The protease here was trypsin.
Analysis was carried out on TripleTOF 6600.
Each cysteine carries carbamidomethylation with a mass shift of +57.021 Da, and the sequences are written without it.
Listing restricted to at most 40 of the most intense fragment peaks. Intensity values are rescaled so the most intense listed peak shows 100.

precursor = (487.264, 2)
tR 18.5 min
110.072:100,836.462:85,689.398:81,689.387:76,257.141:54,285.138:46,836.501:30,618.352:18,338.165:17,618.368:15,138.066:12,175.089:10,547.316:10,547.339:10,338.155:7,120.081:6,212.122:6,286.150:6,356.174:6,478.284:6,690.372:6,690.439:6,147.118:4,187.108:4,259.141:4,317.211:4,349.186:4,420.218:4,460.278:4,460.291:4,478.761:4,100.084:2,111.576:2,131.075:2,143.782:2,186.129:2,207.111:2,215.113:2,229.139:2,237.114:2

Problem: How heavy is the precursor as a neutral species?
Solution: Subtract 1.00728 from the m/z and multiply the result by 2: 972.513 Da.

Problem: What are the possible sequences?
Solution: HFAASAITR
Confidence: very high

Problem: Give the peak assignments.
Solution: y4 460.29, y5 547.32, y6 618.35, y7 689.40, y8 836.46, b2 285.14, b3 356.17, y2-NH3 259.14, b3-H2O 338.17, a2 257.14, precursor-NH3++ 478.76, imm(H) 110.07, imm(F) 120.08

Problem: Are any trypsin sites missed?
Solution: No missed cleavages.